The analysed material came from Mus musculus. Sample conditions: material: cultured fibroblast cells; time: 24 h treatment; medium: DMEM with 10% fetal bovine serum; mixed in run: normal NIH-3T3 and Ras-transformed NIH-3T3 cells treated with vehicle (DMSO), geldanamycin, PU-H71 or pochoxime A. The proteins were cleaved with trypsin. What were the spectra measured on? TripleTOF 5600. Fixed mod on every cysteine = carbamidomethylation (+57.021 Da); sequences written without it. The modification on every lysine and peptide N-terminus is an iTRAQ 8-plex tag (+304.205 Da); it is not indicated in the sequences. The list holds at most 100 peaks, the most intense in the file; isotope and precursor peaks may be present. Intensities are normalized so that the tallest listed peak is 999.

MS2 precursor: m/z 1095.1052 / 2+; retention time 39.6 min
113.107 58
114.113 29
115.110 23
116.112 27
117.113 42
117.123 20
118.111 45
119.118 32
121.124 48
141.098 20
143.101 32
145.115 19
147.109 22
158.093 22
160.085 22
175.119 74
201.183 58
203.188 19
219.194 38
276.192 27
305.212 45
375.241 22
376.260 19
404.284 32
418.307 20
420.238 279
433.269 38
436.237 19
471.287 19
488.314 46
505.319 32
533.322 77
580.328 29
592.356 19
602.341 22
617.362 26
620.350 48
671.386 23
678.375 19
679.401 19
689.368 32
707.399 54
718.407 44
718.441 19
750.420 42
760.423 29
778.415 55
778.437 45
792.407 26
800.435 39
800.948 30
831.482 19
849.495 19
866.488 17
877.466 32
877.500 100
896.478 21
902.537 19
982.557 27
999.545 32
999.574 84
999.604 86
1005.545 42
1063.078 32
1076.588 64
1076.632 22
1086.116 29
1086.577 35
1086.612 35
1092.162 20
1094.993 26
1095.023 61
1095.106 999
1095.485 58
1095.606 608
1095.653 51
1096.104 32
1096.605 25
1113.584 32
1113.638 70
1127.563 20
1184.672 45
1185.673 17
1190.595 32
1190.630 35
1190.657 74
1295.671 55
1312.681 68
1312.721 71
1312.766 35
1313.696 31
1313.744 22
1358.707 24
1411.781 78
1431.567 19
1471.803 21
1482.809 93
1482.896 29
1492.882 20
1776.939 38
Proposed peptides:
- DISSAVQANPALTELSLR	99%
Calculated mass: 2188.2006 Da
Bonds covered: 16 of 17
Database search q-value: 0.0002
Taxon: Mus musculus
Observed mass: 2188.196 Da
Residues the ladder does not order: S16-L17
Explained peaks: 113.107 tag reporter | 114.113 tag reporter | 115.110 tag reporter | 116.112 tag reporter | 117.113 tag reporter | 118.111 tag reporter | 119.118 tag reporter | 158.093 y1-NH3 | 175.119 y1 | 305.212 intact tag | 375.241 y3 | 420.238 b1 | 471.287 y4-NH3 | 488.314 y4 | 505.319 a2 | 533.322 b2 | 592.356 a3 | 602.341 b3-H2O | 617.362 y5 | 620.350 b3 | 689.368 b4-H2O | 707.399 b4 | 718.407 y6 | 760.423 b5-H2O | 778.415 b5 | 831.482 y7 | 849.495 a6 | 877.500 b6 | 902.537 y8 | 982.557 y9-NH3 | 999.574 y9 | 1005.545 b7 | 1076.588 b8 | 1086.116 p-H2O(2+) | 1086.577 p-NH3(2+) | 1086.612 p-H2O(2+) 13C | 1095.106 p(2+) | 1095.606 p(2+) 13C | 1096.104 p(2+) 13C2 | 1096.605 p(2+) 13C3 | 1113.638 y10 | 1184.672 y11 | 1185.673 y11 13C | 1190.630 b9 | 1295.671 y12-NH3 | 1312.721 y12 | 1358.707 b11 | 1411.781 y13 | 1471.803 b12 | 1482.809 y14